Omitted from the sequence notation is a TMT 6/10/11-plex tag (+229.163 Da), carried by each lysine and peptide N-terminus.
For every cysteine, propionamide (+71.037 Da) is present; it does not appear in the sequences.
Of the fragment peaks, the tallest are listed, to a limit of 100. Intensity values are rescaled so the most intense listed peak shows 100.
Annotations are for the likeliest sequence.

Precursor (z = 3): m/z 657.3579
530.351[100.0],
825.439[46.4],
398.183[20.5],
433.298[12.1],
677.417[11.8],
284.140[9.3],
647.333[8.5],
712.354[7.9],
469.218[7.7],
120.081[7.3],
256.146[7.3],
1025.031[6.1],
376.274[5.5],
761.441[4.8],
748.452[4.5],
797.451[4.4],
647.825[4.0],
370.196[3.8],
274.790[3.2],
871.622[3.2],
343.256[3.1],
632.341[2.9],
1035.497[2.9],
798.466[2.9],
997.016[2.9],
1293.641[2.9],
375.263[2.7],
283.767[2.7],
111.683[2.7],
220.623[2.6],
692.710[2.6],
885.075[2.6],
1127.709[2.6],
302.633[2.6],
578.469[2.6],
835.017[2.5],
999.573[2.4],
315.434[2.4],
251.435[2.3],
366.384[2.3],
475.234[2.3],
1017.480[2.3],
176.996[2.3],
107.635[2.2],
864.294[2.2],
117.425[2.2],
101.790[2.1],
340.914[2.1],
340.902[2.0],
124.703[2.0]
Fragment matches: y1 (376.274), y2 (433.298), y3 (530.351), y4 (677.417), y5 (748.452), b4 (712.354), b5 (825.439), b9 (1293.641), int PW-CO (256.146), int PW (284.140), int PWN (398.183), int PWNA (469.218), immonium F (120.081)
Suggested sequence: M[+31.9898]YGVLPWNAFPGK 0.90
Modified residues: dioxidation on M1
Error: -0.9 ppm
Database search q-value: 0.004
Protein's organism: Mus musculus
Neutral mass: 1969.052 Da
Order not shown by the fragments: M1-V4, P6-N8

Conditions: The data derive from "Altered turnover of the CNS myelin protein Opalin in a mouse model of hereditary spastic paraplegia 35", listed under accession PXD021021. The sample was prepared from Mus musculus. The sample: material: brain myelin; mixed conditions: wild type and FA2H knockout at 6, 13 and 17 months. Protease for the digest: trypsin. Instrument for these spectra: LTQ Orbitrap Velos. Peaks come from MaxQuant's processed lists, in which most multiply charged fragments are given as 1+.